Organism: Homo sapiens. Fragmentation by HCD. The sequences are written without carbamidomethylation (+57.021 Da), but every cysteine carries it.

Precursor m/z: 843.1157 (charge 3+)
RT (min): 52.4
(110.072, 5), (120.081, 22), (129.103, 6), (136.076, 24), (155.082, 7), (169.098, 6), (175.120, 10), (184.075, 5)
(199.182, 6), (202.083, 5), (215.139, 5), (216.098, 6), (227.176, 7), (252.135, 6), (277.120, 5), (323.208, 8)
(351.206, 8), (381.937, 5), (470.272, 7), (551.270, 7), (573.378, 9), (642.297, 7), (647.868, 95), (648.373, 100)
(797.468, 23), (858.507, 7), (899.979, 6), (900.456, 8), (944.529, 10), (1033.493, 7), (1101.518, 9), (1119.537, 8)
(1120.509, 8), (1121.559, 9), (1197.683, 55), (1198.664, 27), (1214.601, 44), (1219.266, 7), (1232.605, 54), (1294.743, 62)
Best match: YLNHNYLNSLPPGVFSHLTALR selected as M+1 (90%)
Modified residues: none | Calculated monoisotopic mass: 2525.3179 Da | Bonds covered: 8 of 21 | Protein: Toll-like receptor 5 (TLR5, O60602) | Organism: Homo sapiens | Precursor neutral mass: 2526.325 Da (M+1 peak) | Residues whose order the peaks leave open: Y1-N5, Y6-S9, P12-V14, S16-H17, L18-L21
Matched peaks: y1 +R at 175.120, y5 at 573.378, y7 +SH at 797.468, y8 +F at 944.529, y11 +PGV at 1197.683, y12 +P at 1294.743, y12++ at 647.868, b5 at 642.297, b9 at 1119.537, b10 +L at 1232.605, b9-H2O at 1101.518, b9-H2O++ at 551.270, b10-H2O at 1214.601, b16-NH3++ at 900.456, int PG at 155.082, int NS-H2O at 184.075, int NS at 202.083, int LT at 215.139, int PPG at 252.135, int PPGV at 351.206, imm H at 110.072, imm F at 120.081, imm Y at 136.076, y12++ isotope at 648.373